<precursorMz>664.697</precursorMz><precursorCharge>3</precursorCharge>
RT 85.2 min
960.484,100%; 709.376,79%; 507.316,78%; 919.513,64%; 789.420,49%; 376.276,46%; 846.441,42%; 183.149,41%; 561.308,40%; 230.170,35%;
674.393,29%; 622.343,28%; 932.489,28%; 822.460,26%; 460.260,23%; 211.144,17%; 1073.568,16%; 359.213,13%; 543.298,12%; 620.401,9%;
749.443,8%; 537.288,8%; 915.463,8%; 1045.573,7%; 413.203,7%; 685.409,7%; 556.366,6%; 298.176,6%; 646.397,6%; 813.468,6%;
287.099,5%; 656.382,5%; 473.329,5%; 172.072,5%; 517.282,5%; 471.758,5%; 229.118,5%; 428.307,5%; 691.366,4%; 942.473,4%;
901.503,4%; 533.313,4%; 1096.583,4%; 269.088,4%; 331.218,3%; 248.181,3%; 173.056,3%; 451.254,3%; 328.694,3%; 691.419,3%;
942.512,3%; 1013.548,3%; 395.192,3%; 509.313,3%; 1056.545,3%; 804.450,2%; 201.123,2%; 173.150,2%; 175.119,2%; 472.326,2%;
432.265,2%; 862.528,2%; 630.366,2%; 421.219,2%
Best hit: [+229.1629]-ETTLDGNLPLSDMK[+229.1629] - 99%
Intensity explained: 88% | Neutral mass: 1991.069 Da | Order not shown by the fragments: none
Explained peaks:
960.484,100% "b7"; 709.376,79% "y4"; 507.316,78% "y2"; 919.513,64% "y6"; 789.420,49% "b5"; 376.276,46% "y1"; 846.441,42% "b6"; 183.149,41% "int LP-CO"; 561.308,40% "b3"; 230.170,35% "whole tag";
674.393,29% "b4"; 622.343,28% "y3"; 932.489,28% "a7"; 822.460,26% "y5"; 460.260,23% "b2"; 211.144,17% "int LP"; 1073.568,16% "b8"; 359.213,13% "b1"; 543.298,12% "b3-H2O"; 620.401,9% "n/a";
749.443,8% "n/a"; 537.288,8% "n/a"; 915.463,8% "n/a"; 1045.573,7% "a8"; 413.203,7% "int PLSD"; 685.409,7% "n/a"; 556.366,6% "n/a"; 298.176,6% "int PLS"; 646.397,6% "a4"; 813.468,6% "n/a";
287.099,5% "int DGN"; 656.382,5% "b4-H2O"; 473.329,5% "n/a"; 172.072,5% "int GN"; 517.282,5% "n/a"; 471.758,5% "n/a"; 229.118,5% "int LD"; 428.307,5% "n/a"; 691.366,4% "y4-H2O"; 942.473,4% "b7-H2O";
901.503,4% "y6-H2O"; 533.313,4% "a3"; 1096.583,4% "n/a"; 269.088,4% "n/a"; 331.218,3% "a1"; 248.181,3% "n/a"; 173.056,3% "int DG"; 451.254,3% "y6-H2O++"; 328.694,3% "n/a"; 691.419,3% "n/a";
942.512,3% "n/a"; 1013.548,3% "n/a"; 395.192,3% "n/a"; 509.313,3% "n/a"; 1056.545,3% "b8-NH3"; 804.450,2% "y5-H2O"; 201.123,2% "int LS"; 173.150,2% "n/a"; 175.119,2% "n/a"; 472.326,2% "n/a";
432.265,2% "a2"; 862.528,2% "n/a"; 630.366,2% "n/a"; 421.219,2% "n/a"

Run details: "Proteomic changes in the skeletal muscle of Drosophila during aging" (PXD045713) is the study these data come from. The sample analysed here came from Drosophila melanogaster. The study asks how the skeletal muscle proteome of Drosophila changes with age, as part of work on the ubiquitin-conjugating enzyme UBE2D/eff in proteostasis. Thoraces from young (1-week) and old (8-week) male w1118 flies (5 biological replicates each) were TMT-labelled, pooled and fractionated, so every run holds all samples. Recorded for this sample: run type: fraction series; strain: w1118; material: thorax (skeletal muscle), male; mixed conditions: age 1 week and 8 weeks; fraction: 12. Proteolytic enzyme: trypsin. Note that the data were acquired on Orbitrap Fusion with HCD fragmentation.